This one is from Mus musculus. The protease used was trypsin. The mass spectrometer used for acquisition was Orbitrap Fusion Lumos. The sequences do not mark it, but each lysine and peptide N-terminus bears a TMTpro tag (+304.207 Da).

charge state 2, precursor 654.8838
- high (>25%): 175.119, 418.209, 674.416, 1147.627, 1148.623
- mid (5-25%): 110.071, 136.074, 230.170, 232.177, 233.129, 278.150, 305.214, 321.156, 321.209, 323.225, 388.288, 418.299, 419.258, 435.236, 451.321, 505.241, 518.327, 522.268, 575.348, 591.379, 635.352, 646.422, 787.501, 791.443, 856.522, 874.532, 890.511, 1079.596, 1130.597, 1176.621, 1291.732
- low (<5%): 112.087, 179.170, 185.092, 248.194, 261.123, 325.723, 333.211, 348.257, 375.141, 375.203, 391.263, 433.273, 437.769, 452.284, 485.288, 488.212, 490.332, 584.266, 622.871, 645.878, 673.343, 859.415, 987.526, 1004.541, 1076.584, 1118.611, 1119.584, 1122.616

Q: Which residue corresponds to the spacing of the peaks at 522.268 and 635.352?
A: Subtraction gives 113.084, which matches the residue mass of leucine or isoleucine (L/I) (113.084).

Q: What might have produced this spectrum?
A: {"NVGVISPYR": "99%"}

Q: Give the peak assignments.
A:
mz,ion
112.087,immonium R-NH3
136.074,immonium Y
175.119,y1
185.092,int. SP
233.129,int. PY-CO
261.123,int. PY
305.214,intact tag
321.156,y2-NH3
391.263,a1
418.209,y3-NH3
419.258,b1
435.236,y3
490.332,a2
505.241,y4-NH3
518.327,b2
522.268,y4
575.348,b3
635.352,y5
645.878,precursor-H2O(2+)
646.422,a4
674.416,b4
787.501,b5
791.443,y7
856.522,b6-H2O
874.532,b6
890.511,y8

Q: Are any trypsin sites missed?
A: None.

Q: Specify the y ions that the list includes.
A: y1, y3, y4, y5, y7 and y8.

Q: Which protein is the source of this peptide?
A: Putative helicase MOV-10 (Mov10, P23249), residues 827 to 835.